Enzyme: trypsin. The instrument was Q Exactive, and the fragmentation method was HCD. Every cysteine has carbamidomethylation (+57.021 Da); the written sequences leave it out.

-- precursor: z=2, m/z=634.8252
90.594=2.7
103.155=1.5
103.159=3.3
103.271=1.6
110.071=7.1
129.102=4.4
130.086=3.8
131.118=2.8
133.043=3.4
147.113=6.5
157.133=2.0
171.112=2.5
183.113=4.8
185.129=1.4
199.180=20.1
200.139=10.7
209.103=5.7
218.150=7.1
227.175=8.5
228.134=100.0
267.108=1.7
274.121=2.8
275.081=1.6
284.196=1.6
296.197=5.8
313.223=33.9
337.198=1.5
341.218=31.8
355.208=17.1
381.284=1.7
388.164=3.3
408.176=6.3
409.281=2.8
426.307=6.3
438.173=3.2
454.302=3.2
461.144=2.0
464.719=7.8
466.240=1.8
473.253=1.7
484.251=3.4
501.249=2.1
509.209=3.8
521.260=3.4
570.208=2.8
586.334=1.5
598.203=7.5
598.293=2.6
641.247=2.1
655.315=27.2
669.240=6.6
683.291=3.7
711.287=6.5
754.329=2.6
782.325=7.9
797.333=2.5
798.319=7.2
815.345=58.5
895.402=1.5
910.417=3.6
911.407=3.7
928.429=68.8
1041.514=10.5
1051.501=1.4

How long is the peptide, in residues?
Residues: 12.

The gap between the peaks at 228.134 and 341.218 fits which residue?
The residue mass of leucine or isoleucine (L/I) is 113.084, which matches the gap of 113.084.

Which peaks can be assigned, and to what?
y1: 147.113
y2: 218.150
y3: 355.208
y4: 484.251
y5: 598.293
y6: 655.315
y7: 815.345
y7++: 408.176
y8: 928.429
y8++: 464.719
y9: 1041.514
y9++: 521.260
b3: 228.134
b4: 341.218
b5: 454.302
b10: 1051.501
y1-H2O: 129.102
y1-NH3: 130.086
y3-H2O: 337.198
y4-H2O: 466.240
y7-H2O: 797.333
y7-NH3: 798.319
y8-H2O: 910.417
y8-NH3: 911.407
a3: 200.139
a4: 313.223
a5: 426.307
int GL: 171.112
int LI-CO: 199.180
int HA: 209.103
int LI: 227.175
int EH: 267.108
int LC: 274.121
int GLI: 284.196
int GNEH: 438.173
int CGNE: 461.144
imm. H: 110.071
imm. C(cam): 133.043

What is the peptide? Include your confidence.
GGLILCGNEHAK 0.99

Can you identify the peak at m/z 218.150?
m/z 218.150 is y2: the last 2 residues (AK), charge 1+.

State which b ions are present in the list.
b3, b4, b5 and b10.